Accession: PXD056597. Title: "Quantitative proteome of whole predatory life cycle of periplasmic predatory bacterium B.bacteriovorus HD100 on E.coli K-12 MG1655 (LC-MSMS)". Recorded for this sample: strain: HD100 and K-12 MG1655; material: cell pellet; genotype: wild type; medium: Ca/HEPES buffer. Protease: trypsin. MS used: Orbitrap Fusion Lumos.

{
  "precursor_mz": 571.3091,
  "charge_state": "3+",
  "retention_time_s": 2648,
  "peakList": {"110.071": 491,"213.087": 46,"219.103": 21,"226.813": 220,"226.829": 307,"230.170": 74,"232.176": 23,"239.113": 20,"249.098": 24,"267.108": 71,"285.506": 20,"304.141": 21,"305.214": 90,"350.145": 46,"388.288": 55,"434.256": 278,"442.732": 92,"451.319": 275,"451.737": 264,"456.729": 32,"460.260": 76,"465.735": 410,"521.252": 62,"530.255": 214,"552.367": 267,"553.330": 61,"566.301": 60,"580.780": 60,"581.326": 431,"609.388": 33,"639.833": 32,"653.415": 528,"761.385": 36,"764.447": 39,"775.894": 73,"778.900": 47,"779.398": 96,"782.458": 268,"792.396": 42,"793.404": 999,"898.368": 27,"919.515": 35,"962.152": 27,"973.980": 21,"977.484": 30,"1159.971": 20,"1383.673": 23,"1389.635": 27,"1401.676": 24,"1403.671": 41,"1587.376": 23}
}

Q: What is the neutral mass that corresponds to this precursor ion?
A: First m/z − 1.00728, then × 3: 1710.905 Da.

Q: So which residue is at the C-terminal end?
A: Residue: lysine (K).

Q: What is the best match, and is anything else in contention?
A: [+304.2071]-EFPDHETTK[+304.2071]
Estimated probability: 99%

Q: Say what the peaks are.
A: b4 (793.40), y3 (653.42), immonium H (110.07), b2 (581.33), b5++ (465.74), b1 (434.26), y1 (451.32), y4 (782.46), y2 (552.37), b6++ (530.26), cleaved tag (305.21), y5++ (460.26), internal HE (267.11), b6-H2O++ (521.25), a2 (553.33), y7++ (566.30), b7++ (580.78), internal PD (213.09), internal PDH (350.15), y4-H2O (764.45), y5 (919.52), y8++ (639.83), b5-H2O++ (456.73), internal HE-H2O (249.10), internal HE-CO (239.11)

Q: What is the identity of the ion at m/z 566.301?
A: Ion y7++ is the peak at m/z 566.301: the last 7 residues (PDHETTK), charge 2+.

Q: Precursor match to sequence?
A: Referenced to the computed m/z of 571.3097, the error is -1.1 ppm.

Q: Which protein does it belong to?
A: Putative periplasmic protease (Bd1271, Q6MNI3), residues 234 to 242.

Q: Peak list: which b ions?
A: b1, b2, b4, b5, b6 and b7.